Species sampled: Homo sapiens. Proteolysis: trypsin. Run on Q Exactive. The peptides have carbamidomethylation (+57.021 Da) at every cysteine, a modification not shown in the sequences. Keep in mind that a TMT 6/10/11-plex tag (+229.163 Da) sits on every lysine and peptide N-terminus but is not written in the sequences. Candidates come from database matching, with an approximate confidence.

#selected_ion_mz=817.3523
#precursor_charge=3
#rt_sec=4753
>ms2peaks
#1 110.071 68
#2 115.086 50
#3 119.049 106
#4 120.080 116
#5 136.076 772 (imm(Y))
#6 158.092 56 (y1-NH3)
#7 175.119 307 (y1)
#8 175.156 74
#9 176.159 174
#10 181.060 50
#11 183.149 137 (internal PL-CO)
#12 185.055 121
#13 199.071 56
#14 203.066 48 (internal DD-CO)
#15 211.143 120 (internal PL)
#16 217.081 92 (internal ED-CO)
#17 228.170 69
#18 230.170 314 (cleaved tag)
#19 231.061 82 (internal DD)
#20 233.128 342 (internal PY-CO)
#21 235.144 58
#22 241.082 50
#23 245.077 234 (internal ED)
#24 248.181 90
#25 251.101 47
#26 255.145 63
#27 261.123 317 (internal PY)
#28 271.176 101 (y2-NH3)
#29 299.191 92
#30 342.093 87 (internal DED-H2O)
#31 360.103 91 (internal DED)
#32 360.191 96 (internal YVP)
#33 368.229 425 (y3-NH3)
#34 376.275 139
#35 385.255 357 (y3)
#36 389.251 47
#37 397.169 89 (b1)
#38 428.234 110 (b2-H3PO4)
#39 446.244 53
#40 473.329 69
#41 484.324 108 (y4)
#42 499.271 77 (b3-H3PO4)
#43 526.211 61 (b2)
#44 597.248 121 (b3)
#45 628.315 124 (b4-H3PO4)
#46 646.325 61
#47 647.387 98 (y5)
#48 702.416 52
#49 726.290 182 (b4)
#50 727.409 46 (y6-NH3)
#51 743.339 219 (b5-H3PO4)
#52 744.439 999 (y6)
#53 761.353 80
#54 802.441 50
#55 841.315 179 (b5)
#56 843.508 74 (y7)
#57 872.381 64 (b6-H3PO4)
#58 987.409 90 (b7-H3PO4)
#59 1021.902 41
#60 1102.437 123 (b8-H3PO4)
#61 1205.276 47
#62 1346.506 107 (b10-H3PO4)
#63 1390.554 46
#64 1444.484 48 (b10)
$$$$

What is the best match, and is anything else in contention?
S(+79.97)EAEDEDDEDYVPYVPLR
Match confidence: confident, 99%
Other possibilities: none close

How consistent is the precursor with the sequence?
We calculate m/z 817.3544, so the error is -2.5 ppm.

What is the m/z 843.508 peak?
Identity of m/z 843.508: y7 - the last 7 residues (VPYVPLR), charge 1+.

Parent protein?
Probable ATP-dependent RNA helicase DDX41 (DDX41, Q9UJV9), residues 23 to 40.